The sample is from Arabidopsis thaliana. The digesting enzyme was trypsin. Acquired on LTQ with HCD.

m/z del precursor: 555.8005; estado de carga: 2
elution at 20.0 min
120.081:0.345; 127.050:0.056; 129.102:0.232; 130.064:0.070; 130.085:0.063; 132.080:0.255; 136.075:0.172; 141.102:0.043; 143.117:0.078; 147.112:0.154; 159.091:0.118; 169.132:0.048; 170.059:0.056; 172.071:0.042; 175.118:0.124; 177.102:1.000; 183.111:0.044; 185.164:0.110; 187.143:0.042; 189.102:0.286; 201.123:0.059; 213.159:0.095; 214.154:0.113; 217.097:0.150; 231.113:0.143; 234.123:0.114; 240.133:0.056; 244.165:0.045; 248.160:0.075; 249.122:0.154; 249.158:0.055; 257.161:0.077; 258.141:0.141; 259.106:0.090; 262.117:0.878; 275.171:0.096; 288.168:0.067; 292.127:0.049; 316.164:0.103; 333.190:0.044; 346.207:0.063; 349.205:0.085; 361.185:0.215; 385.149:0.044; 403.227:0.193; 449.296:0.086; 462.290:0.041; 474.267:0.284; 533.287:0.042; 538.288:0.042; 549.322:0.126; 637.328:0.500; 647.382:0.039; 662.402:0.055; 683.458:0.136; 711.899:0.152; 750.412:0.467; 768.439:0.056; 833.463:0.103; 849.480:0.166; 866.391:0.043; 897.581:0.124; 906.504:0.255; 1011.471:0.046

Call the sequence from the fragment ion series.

With a charge of 2+, the precursor at m/z 555.8005 amounts to 1109.586 Da as a neutral molecule.

y ladder, read from the C-terminal end, beginning with water plus a proton (19.018):
y1 147.112: +128.094 = K
y2 275.171: +128.059 = Q
y3 346.207: +71.036 = A
y4 403.227: +57.020 = G
y? 750.412: +347.185 = a gap of unknown composition
y? 849.480: +99.068 = V
y? 906.504: +57.024 = G
Final y -> MH+: 204.09 = F with the terminal +57.02

Reading from the N-terminal end, the b series starts at a proton (1.007):
b2 262.117: +261.110 = maybe F + N; order not shown
b3 361.185: +99.068 = V
b4 474.267: +113.082 = L/I
b5 637.328: +163.061 = Y

b 637.328 plus y 403.227 differs from the neutral mass plus two protons by 71.05 = A

[Carbamidomethyl]-FGVIYAGAQK is the matched peptide, and its calculated mass is 1109.587 Da. The mass differences alone cannot distinguish L from I.

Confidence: good
Marked peaks:
- F immonium, 120.081
- y(1)-H2O+, 129.102
- y(1)-NH3+, 130.085
- Y immonium, 136.075
- y(1)+, 147.112
- a(1)+, 177.102
- VI-CO internal, 185.164
- VI internal, 213.159
- a(2)+, 234.123
- y(2)-H2O+, 257.161
- y(2)-NH3+, 258.141
- b(2)+, 262.117
- y(2)+, 275.171
- YAG internal, 292.127
- a(3)+, 333.190
- y(3)+, 346.207
- b(3)+, 361.185
- y(4)+, 403.227
- b(4)+, 474.267
- b(5)+, 637.328
- y(7)+, 750.412
- y(8)+, 849.480
- y(9)+, 906.504